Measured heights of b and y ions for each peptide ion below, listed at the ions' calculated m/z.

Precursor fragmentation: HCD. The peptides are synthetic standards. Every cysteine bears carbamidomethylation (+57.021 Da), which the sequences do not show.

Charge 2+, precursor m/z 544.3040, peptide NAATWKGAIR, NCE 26
productMz=175.119; abundance=0.26; label=y1
productMz=186.087; abundance=0.56; label=b2
productMz=257.124; abundance=0.37; label=b3
productMz=358.172; abundance=0.31; label=b4
productMz=359.240; abundance=0.04; label=y3
productMz=365.722; abundance=0.03; label=y6 2+
productMz=416.262; abundance=0.67; label=y4
productMz=451.764; abundance=0.89; label=y8 2+
productMz=487.283; abundance=0.41; label=y9 2+
productMz=730.436; abundance=0.62; label=y6
productMz=800.405; abundance=0.03; label=b8
productMz=831.484; abundance=1.00; label=y7
productMz=902.521; abundance=0.51; label=y8
productMz=913.489; abundance=0.09; label=b9

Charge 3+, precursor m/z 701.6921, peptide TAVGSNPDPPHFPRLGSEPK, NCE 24
productMz=173.092; abundance=0.15; label=b2
productMz=244.166; abundance=0.08; label=y2
productMz=272.160; abundance=0.05; label=b3
productMz=329.182; abundance=0.03; label=b4
productMz=530.257; abundance=0.05; label=b6
productMz=584.317; abundance=0.02; label=y10 2+
productMz=681.370; abundance=1.00; label=y12 2+
productMz=738.883; abundance=0.02; label=y13 2+
productMz=742.337; abundance=0.05; label=b8
productMz=787.410; abundance=0.37; label=y14 2+
productMz=844.431; abundance=0.12; label=y15 2+
productMz=887.947; abundance=0.08; label=y16 2+
productMz=916.458; abundance=0.37; label=y17 2+
productMz=930.455; abundance=0.05; label=b18 2+
productMz=965.992; abundance=0.15; label=y18 2+

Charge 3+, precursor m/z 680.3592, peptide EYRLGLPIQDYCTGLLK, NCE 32
productMz=147.113; abundance=0.09; label=y1
productMz=260.197; abundance=0.09; label=y2
productMz=366.706; abundance=0.03; label=b6 2+
productMz=373.281; abundance=0.02; label=y3
productMz=415.232; abundance=0.40; label=b7 2+
productMz=427.726; abundance=0.03; label=y7 2+
productMz=430.302; abundance=0.10; label=y4
productMz=449.214; abundance=0.03; label=b3
productMz=531.350; abundance=0.15; label=y5
productMz=549.268; abundance=0.01; label=y9 2+
productMz=619.320; abundance=0.10; label=b5
productMz=654.337; abundance=0.07; label=y11 2+
productMz=691.381; abundance=0.24; label=y6
productMz=732.404; abundance=1.00; label=b6
productMz=829.457; abundance=0.02; label=b7
productMz=854.444; abundance=0.22; label=y7
productMz=873.982; abundance=0.01; label=y15 2+
productMz=890.440; abundance=0.02; label=b15 2+
productMz=942.541; abundance=0.28; label=b8
productMz=969.471; abundance=0.45; label=y8
productMz=1070.599; abundance=0.01; label=b9
productMz=1097.530; abundance=0.29; label=y9
productMz=1185.626; abundance=0.06; label=b10
productMz=1210.614; abundance=0.05; label=y10

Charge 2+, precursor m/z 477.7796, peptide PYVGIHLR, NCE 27
productMz=175.119; abundance=0.06; label=y1
productMz=261.123; abundance=0.59; label=b2
productMz=288.203; abundance=0.03; label=y2
productMz=298.187; abundance=0.02; label=y5 2+
productMz=347.722; abundance=0.08; label=y6 2+
productMz=360.192; abundance=0.11; label=b3
productMz=417.213; abundance=0.05; label=b4
productMz=425.262; abundance=0.13; label=y3
productMz=429.253; abundance=0.09; label=y7 2+
productMz=530.297; abundance=0.02; label=b5
productMz=538.346; abundance=0.07; label=y4
productMz=595.367; abundance=0.68; label=y5
productMz=667.356; abundance=0.02; label=b6
productMz=694.436; abundance=1.00; label=y6
productMz=780.440; abundance=0.01; label=b7
productMz=857.499; abundance=0.40; label=y7

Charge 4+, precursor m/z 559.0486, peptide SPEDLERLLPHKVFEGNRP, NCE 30
productMz=116.071; abundance=0.02; label=y1
productMz=185.092; abundance=0.20; label=b2
productMz=314.135; abundance=0.06; label=b3
productMz=360.177; abundance=0.06; label=y6 2+
productMz=394.212; abundance=0.04; label=y10 3+
productMz=414.198; abundance=0.08; label=b7 2+
productMz=429.162; abundance=0.02; label=b4
productMz=443.236; abundance=0.18; label=y4
productMz=470.740; abundance=0.06; label=b8 2+
productMz=472.593; abundance=0.18; label=b12 3+
productMz=473.759; abundance=0.22; label=y8 2+
productMz=505.616; abundance=0.08; label=b13 3+
productMz=527.282; abundance=0.08; label=b9 2+
productMz=542.288; abundance=0.04; label=y9 2+
productMz=572.279; abundance=0.12; label=y5
productMz=575.809; abundance=0.04; label=b10 2+
productMz=590.815; abundance=0.43; label=y10 2+
productMz=602.344; abundance=0.14; label=y15 3+
productMz=640.687; abundance=0.37; label=y16 3+
productMz=647.357; abundance=0.04; label=y11 2+
productMz=683.701; abundance=1.00; label=y17 3+
productMz=708.386; abundance=0.06; label=b12 2+
productMz=716.052; abundance=0.61; label=y18 3+
productMz=719.347; abundance=0.88; label=y6
productMz=818.416; abundance=0.43; label=y7
productMz=940.473; abundance=0.08; label=b8
productMz=946.510; abundance=0.10; label=y8
productMz=1053.557; abundance=0.06; label=b9

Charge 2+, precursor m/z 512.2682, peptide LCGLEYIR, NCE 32
productMz=175.119; abundance=0.08; label=y1
productMz=274.122; abundance=0.16; label=b2
productMz=288.203; abundance=0.03; label=y2
productMz=331.143; abundance=0.11; label=b3
productMz=451.266; abundance=0.13; label=y3
productMz=455.726; abundance=0.15; label=y7 2+
productMz=580.309; abundance=0.20; label=y4
productMz=693.393; abundance=0.10; label=y5
productMz=750.414; abundance=1.00; label=y6
productMz=910.445; abundance=0.32; label=y7